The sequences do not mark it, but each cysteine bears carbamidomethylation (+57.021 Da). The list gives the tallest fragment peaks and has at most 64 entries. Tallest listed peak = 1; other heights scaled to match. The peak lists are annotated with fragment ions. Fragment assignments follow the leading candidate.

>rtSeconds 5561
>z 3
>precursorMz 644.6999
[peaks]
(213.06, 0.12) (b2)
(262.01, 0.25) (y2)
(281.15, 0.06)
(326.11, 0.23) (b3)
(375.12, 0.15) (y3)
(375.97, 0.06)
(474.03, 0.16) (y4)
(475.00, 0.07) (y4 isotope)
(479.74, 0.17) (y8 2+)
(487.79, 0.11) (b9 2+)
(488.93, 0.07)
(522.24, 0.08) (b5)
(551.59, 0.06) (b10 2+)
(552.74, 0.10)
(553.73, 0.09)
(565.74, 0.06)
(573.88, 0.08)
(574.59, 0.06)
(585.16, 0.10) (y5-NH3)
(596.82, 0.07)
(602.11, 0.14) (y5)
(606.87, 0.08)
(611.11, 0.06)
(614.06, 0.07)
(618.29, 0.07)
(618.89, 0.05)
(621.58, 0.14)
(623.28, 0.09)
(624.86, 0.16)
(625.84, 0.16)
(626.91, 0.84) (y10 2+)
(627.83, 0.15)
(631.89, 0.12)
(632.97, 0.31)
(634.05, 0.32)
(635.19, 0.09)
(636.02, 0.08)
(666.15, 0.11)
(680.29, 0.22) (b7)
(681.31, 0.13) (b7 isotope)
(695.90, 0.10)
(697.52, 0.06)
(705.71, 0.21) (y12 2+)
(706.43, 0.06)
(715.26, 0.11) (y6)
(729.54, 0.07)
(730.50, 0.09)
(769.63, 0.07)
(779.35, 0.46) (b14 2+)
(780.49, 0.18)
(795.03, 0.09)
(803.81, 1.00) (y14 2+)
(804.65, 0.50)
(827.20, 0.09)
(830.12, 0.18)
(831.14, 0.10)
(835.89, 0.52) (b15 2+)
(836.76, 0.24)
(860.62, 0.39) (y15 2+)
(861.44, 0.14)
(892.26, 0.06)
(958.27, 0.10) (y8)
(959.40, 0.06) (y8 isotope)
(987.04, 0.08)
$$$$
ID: LVIPVGTFFQDLQVIDK (near certain, 99%)
Calculated mass: 1931.0768 Da; Precursor mass error: +0.6 ppm; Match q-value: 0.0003; Precursor neutral mass: 1931.078 Da; Order taken from the database: L1-V2, P4-V5, G6-T7, D16-K17

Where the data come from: The proteins had been digested by trypsin. Fragmentation | CID. Fragment tolerance: 0.5 m/z.